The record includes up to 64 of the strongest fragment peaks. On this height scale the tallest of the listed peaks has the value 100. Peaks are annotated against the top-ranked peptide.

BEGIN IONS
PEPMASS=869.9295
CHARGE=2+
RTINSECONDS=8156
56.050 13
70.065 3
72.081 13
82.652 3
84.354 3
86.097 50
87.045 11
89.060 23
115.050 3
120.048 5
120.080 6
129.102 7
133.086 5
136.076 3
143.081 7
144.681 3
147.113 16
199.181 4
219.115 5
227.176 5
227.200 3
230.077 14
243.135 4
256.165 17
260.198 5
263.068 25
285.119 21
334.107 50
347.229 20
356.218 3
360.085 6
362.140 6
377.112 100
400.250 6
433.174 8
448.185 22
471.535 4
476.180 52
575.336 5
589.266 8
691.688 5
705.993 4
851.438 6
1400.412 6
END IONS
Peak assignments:
| m/z | ion |
|---|---|
| 72.081 | imm. V |
| 86.097 | imm. L/I |
| 115.050 | b1 |
| 120.080 | imm. F |
| 129.102 | y1-H2O |
| 147.113 | y1 |
| 230.077 | b2 |
| 243.135 | int IE |
| 260.198 | y2 |
| 263.068 | int DM(+15.99) |
| 347.229 | y3 |
| 362.140 | int DM(+15.99)V |
| 377.112 | b3 |
| 448.185 | a4 |
| 476.180 | b4 |
| 575.336 | y5 |
| 589.266 | b5 |
Leading candidate: (+43.01)-ADM(+15.99)VIEAVFEDLSLK - 90%
Formula: C76H123N17O27S; Mass error: -2.9 ppm; Share of listed intensity explained: 61%; Backbone bonds with an ion: 9 of 14; Source protein: Trifunctional enzyme subunit alpha, mitochondrial (HADHA, P40939); Residues: 441-455; Order taken from the database: E6-E10, D11-L12

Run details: The sample material stems from Homo sapiens. Sample conditions: strain: SH-SY5Y; material: cell lysate tryptic digest (pooled, untreated cells); treatment: tyrosinase conversion; dose: tyrosinase:peptide 2:1. Digest: trypsin. What were the spectra measured on? Q Exactive.